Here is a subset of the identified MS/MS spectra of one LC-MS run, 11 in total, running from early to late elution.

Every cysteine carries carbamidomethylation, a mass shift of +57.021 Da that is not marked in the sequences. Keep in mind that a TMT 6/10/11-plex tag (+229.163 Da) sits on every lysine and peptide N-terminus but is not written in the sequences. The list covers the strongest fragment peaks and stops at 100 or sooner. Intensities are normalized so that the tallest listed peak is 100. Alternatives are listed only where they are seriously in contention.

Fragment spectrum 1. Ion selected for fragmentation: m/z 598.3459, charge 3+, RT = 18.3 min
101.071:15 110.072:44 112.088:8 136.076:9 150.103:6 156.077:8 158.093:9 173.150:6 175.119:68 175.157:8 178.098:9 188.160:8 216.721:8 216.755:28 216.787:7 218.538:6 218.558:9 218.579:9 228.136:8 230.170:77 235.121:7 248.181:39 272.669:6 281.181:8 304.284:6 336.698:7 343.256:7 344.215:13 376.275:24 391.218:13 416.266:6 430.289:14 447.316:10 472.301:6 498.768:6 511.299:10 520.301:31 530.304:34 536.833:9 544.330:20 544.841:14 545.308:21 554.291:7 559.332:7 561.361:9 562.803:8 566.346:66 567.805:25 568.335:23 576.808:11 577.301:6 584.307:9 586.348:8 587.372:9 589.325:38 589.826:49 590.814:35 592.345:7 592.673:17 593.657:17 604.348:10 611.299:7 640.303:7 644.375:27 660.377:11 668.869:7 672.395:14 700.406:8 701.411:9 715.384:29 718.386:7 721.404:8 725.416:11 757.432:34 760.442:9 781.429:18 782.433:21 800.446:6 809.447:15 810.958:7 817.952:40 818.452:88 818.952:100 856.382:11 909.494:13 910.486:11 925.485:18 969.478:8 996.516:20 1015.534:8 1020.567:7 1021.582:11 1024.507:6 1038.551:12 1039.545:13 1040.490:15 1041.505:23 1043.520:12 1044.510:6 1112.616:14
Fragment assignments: 376.28 y1 | 447.32 y2 | 561.36 y3 | 281.18 y3++ | 721.40 y4 | 604.35 y6++ | 668.87 y7++ | 725.42 y8++ | 344.22 b1 | 586.35 b3 | 472.30 b4++ | 536.83 b5++ | 430.29 y2-NH3 | 544.33 y3-NH3 | 272.67 y3-NH3++ | 568.34 b3-H2O | 592.35 p-H2O+++ | 592.67 p-NH3+++ | 230.17 tag ion
Top candidate: NIEKECNAK
ID confidence: 90%
Apparently also in the isolation window: SINQQSGAHVELQR (3+), giving 175.12 y1 | 416.27 y3 | 545.31 y4 | 644.38 y5 | 672.40 b4 | 800.45 b5 | 909.49 y8

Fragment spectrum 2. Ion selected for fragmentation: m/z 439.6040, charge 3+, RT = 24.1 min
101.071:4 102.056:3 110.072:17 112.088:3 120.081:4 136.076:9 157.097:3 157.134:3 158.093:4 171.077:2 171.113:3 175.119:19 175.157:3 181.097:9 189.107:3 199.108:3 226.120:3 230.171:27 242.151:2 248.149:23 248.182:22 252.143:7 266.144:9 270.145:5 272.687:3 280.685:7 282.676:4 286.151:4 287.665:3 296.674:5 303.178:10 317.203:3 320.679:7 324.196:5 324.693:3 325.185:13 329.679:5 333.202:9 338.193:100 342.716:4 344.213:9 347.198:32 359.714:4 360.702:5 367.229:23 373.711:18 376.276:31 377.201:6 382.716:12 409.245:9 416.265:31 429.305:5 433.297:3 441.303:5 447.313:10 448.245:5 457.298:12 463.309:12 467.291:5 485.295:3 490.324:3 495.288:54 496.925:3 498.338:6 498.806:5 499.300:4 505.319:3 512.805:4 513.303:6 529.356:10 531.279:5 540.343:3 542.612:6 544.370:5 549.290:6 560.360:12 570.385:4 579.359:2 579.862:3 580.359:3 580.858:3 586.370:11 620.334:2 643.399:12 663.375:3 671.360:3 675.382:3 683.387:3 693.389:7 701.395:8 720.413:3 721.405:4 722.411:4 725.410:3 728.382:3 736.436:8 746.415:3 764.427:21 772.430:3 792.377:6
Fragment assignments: 376.28 y1 | 463.31 y2 | 560.36 y3 | 280.69 y3++ | 317.20 b1 | 529.36 b3 | 643.40 b4 | 230.17 tag ion
Top candidate: SVLNNPSK
ID confidence: 90%

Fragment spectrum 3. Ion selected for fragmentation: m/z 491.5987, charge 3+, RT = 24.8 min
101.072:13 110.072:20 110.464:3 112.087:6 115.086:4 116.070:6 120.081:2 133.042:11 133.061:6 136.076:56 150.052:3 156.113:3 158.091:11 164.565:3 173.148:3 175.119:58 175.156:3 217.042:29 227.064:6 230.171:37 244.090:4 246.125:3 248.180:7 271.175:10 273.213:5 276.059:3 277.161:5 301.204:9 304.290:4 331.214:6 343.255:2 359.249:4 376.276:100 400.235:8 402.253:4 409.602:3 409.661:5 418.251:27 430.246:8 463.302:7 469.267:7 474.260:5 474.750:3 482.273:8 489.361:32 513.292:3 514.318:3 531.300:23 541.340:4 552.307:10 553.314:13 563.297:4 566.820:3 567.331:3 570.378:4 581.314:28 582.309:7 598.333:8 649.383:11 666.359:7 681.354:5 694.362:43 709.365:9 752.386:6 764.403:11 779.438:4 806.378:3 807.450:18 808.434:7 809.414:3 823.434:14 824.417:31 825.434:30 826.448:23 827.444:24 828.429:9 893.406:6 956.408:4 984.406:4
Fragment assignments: 376.28 y1 | 489.36 y2 | 649.38 y3 | 764.40 y4 | 331.21 b1 | 418.25 b2 | 581.31 b3 | 709.37 b4 | 359.25 y1-NH3 | 400.24 b2-H2O | 563.30 b3-H2O | 806.38 b5-H2O | 553.31 a3 | 101.07 imm Q | 133.04 imm C(cam) | 136.08 imm Y | 230.17 tag ion
Top candidate: TSYQDCIK
ID confidence: 99%

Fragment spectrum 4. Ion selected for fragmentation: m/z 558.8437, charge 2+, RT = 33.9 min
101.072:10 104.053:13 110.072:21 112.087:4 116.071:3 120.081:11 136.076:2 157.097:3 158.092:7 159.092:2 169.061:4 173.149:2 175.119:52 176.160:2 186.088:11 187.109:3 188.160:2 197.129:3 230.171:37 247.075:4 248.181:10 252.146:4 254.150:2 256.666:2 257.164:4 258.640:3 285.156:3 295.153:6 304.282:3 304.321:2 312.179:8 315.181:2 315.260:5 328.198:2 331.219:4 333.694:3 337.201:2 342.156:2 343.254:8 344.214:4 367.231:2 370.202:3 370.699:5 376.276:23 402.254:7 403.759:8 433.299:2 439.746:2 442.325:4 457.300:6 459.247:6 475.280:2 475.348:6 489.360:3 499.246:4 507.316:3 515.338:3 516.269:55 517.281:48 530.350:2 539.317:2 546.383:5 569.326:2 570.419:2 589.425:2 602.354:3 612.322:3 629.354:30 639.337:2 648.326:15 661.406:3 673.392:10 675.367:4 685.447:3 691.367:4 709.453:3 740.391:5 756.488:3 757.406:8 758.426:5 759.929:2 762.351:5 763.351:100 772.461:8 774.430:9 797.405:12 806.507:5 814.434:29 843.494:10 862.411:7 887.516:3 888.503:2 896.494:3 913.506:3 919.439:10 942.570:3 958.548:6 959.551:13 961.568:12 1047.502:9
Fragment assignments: 175.12 y1 | 515.34 y5 | 675.37 y6 | 774.43 y7 | 343.25 b1 | 442.33 b2 | 602.35 b3 | 673.39 b4 | 772.46 b5 | 843.49 b6 | 942.57 b7 | 158.09 y1-NH3 | 257.16 y2-NH3 | 328.20 y3-NH3 | 757.41 y7-NH3 | 315.26 a1 | 112.09 imm R-NH3 | 230.17 tag ion
Top candidate: LVCAVAVR
ID confidence: 99%

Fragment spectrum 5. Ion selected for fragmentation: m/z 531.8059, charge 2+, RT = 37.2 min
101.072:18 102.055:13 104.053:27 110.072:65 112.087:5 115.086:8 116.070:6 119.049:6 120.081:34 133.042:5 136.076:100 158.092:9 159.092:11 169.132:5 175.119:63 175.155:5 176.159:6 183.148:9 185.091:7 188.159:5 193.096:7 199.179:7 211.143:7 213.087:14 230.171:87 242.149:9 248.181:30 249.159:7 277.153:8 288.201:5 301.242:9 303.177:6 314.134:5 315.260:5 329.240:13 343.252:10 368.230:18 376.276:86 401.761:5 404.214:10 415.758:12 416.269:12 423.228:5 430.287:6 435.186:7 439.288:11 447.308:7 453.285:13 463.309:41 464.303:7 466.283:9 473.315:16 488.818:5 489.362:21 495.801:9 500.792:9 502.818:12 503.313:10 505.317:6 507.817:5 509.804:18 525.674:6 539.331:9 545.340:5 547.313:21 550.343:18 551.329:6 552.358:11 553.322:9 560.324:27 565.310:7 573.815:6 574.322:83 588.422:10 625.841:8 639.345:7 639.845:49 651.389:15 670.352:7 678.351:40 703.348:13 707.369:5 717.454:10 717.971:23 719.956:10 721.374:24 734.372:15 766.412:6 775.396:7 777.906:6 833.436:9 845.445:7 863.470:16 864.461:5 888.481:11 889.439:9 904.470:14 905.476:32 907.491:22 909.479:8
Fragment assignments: 175.12 y1 | 288.20 y2 | 734.37 y6 | 329.24 b1 | 416.27 b2 | 547.31 b3 | 678.35 b4 | 775.40 b5 | 888.48 b6 | 158.09 y1-NH3 | 368.23 y3-NH3 | 301.24 a1 | 104.05 imm M | 112.09 imm R-NH3 | 230.17 tag ion
Top candidate: VSMMPLR
ID confidence: 98%

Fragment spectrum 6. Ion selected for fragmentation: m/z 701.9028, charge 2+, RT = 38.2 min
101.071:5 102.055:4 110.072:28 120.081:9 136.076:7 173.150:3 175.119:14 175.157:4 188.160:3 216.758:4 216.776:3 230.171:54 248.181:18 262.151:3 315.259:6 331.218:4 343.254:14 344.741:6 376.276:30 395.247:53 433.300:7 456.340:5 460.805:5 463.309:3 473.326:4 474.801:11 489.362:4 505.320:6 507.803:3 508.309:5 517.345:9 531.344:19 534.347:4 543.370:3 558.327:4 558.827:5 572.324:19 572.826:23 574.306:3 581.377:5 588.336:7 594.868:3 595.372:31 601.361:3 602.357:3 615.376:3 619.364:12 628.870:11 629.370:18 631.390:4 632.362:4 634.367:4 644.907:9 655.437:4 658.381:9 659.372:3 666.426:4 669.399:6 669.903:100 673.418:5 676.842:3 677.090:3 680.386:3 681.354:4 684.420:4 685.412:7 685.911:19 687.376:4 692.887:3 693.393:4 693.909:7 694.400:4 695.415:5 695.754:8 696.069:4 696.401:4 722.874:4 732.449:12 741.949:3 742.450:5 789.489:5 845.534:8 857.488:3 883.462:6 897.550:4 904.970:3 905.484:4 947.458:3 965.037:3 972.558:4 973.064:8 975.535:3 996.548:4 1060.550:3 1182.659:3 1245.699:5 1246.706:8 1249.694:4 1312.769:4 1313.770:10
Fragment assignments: 175.12 y1 | 262.15 y2 | 947.46 y9 | 1060.55 y10 | 343.25 b1 | 456.34 b2 | 543.37 b3 | 897.55 b7 | 883.46 y9-CH4SO | 996.55 y10-CH4SO | 315.26 a1 | 669.90 p-CH4SO++ | 692.89 p-H2O++ | 693.39 p-NH3++ | 230.17 tag ion
Top candidate: LISGPLSPM[Oxidation]SR
ID confidence: 90%
Apparently also in the isolation window: SKDPQEILLNEK (3+), giving 376.28 y1 | 505.32 y2 | 619.36 y3 | 732.45 y4 | 789.49 b3 | 845.53 y5 | 1312.77 y9

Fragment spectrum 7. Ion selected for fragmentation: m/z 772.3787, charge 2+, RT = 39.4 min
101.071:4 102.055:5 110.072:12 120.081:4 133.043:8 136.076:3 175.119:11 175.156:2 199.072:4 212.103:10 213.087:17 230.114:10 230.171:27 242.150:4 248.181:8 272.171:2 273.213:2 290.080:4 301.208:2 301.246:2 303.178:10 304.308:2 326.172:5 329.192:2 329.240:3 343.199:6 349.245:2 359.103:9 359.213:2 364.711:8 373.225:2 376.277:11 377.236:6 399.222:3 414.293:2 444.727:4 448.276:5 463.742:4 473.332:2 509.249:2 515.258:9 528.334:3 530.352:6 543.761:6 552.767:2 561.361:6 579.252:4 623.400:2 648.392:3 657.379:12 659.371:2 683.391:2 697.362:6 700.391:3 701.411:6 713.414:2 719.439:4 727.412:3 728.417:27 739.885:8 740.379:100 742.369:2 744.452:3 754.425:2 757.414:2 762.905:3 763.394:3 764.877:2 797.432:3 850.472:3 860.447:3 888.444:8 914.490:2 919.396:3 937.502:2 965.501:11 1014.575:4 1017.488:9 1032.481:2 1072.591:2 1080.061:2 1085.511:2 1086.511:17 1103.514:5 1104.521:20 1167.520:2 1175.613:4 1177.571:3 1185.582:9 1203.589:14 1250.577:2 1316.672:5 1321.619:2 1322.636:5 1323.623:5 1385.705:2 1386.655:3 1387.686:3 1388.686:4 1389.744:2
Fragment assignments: 175.12 y1 | 303.18 y2 | 579.25 y4 | 1167.52 y10 | 377.24 b1 | 448.28 b2 | 561.36 b3 | 648.39 b4 | 719.44 b5 | 850.47 b6 | 965.50 b7 | 515.26 y4-CH4SO | 919.40 y8-CH4SO | 1032.48 y9-CH4SO | 1103.51 y10-CH4SO | 1177.57 b9-CH4SO | 349.25 a1 | 937.50 a7 | 740.38 p-CH4SO++ | 101.07 imm Q | 102.06 imm E | 120.08 imm F | 230.17 tag ion
Top candidate: FALSAMDM[Oxidation]EQR
ID confidence: 90%

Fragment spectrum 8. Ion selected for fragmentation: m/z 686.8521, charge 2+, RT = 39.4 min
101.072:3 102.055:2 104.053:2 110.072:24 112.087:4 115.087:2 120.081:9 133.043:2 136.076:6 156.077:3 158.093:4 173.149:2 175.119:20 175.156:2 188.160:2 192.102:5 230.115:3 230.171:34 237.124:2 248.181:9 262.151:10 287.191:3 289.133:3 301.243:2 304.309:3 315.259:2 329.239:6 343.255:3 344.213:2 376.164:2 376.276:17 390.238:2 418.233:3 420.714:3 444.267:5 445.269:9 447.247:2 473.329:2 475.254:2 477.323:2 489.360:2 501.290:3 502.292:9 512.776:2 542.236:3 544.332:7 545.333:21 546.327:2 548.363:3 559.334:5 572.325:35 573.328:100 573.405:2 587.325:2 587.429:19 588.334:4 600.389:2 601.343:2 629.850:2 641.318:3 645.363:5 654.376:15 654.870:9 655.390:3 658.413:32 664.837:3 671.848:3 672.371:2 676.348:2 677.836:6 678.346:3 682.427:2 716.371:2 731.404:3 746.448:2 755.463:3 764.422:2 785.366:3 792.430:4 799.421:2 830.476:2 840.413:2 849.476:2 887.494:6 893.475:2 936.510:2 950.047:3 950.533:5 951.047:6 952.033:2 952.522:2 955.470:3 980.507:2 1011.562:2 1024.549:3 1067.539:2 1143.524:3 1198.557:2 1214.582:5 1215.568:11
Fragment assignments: 175.12 y1 | 785.37 y7 | 955.47 y9 | 287.19 b1 | 418.23 b2 | 475.25 b3 | 588.33 b4 | 645.36 b5 | 792.43 b6 | 893.48 b7 | 980.51 b8 | 1067.54 b9 | 158.09 y1-NH3 | 289.13 y2-NH3 | 376.16 y3-NH3 | 390.24 a2 | 677.84 p-H2O++ | 678.35 p-NH3++ | 104.05 imm M | 112.09 imm R-NH3 | 120.08 imm F | 230.17 tag ion
Top candidate: GMGLGFTSSMR
ID confidence: 90%

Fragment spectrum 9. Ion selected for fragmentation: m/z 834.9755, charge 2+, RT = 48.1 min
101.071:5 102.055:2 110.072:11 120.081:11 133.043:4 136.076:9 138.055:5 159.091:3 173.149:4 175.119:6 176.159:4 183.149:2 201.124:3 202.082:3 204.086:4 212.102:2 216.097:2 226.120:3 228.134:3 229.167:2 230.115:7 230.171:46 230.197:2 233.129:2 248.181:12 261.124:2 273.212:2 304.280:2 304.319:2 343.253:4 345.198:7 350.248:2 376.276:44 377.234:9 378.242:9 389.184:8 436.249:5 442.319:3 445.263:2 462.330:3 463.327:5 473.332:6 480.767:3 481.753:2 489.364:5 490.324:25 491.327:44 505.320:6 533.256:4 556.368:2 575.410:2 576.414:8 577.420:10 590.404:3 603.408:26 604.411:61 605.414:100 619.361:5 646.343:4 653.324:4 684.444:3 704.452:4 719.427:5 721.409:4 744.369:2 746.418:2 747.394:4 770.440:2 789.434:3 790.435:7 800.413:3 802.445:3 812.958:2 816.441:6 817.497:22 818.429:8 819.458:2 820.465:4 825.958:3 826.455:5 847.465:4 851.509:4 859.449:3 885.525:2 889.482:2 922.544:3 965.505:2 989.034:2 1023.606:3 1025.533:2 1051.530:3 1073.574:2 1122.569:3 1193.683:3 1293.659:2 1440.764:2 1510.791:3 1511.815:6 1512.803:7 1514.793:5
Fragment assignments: 376.28 y1 | 489.36 y2 | 603.41 y3 | 704.45 y4 | 851.51 y5 | 922.54 y6 | 1023.61 y7 | 345.20 b1 | 533.26 b3 | 646.34 b4 | 747.39 b5 | 818.43 b6 | 965.51 b7 | 1293.66 b10 | 800.41 b6-H2O | 790.44 a6 | 825.96 p-H2O++ | 826.46 p-NH3++ | 120.08 imm F | 230.17 tag ion
Top candidate: DMGLTAFTNLK
ID confidence: 99%

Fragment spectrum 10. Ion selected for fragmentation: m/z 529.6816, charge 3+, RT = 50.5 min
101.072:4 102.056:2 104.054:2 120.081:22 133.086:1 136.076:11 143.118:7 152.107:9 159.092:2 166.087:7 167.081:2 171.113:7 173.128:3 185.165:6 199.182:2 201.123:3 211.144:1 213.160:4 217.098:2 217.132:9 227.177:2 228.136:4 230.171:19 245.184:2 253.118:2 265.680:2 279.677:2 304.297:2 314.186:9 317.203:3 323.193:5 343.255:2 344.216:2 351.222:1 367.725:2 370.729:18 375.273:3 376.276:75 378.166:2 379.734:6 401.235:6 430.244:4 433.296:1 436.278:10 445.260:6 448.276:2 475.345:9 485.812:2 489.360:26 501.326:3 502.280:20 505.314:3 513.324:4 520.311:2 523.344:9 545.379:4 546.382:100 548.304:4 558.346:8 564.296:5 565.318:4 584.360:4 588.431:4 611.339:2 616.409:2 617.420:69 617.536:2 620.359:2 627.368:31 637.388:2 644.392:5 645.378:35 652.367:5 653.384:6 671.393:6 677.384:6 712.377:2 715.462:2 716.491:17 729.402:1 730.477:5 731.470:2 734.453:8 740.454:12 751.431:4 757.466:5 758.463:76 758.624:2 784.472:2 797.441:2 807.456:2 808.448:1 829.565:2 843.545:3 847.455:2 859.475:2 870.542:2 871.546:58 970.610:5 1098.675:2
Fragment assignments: 376.28 y1 | 489.36 y2 | 245.18 y2++ | 546.38 y3 | 617.42 y4 | 716.49 y5 | 829.57 y6 | 344.22 b1 | 445.26 b2 | 558.35 b3 | 645.38 b4 | 758.46 b5 | 871.55 b6 | 970.61 b7 | 1098.68 b9 | 627.37 b4-H2O | 740.45 b5-H2O | 143.12 VA-CO internal | 171.11 VA internal | 173.13 IS-CO internal | 185.17 LV-CO internal | 199.18 LL-CO internal | 201.12 IS internal | 213.16 LV internal | 227.18 LL internal | 228.14 VAG internal | 230.17 tag ion
Top candidate: NTISLLVAGLK
ID confidence: 99%

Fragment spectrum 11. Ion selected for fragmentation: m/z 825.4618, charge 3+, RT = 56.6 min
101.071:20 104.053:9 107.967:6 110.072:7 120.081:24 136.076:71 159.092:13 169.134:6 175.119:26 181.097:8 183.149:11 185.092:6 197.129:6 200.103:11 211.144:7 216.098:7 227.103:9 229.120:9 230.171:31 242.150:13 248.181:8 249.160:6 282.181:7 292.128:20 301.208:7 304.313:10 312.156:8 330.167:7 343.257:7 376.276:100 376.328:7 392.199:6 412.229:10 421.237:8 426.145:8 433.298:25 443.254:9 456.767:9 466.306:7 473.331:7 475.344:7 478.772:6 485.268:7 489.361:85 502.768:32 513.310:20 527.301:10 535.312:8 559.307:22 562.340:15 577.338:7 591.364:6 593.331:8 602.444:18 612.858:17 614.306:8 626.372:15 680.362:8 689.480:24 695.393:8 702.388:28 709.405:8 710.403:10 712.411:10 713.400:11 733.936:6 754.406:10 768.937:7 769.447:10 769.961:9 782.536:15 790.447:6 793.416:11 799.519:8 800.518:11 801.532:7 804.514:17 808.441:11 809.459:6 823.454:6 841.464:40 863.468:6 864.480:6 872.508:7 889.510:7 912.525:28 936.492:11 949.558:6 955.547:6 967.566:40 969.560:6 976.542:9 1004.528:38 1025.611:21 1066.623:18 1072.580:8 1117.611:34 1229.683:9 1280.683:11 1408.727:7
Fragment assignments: 376.28 y1 | 489.36 y2 | 602.44 y3 | 689.48 y4 | 804.51 y5 | 967.57 y6 | 1066.62 y7 | 301.21 b1 | 527.30 b3 | 626.37 b4 | 713.40 b5 | 841.46 b6 | 1004.53 b7 | 1117.61 b8 | 1280.68 b9 | 1408.73 b10 | 949.56 y6-H2O | 695.39 b5-H2O | 823.45 b6-H2O | 216.10 SQ internal | 227.10 PE internal | 229.12 EV internal | 292.13 QY internal | 101.07 imm Q | 136.08 imm Y | 230.17 tag ion
Top candidate: APEVSQYIYQVYDSILK
ID confidence: 99%

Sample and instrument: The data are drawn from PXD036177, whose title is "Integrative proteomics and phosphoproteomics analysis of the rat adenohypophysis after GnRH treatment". The sample under study is from Rattus norvegicus. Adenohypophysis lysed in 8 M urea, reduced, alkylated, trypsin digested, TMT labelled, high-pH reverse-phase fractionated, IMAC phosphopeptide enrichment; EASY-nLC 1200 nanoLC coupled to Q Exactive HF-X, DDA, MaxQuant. Conditions of this sample: material: adenohypophysis; multiplexed conditions: negative control and GnRH (gonadorelin) treated. Enzymatic digestion was performed using trypsin. The technique used to fragment the peptides was HCD.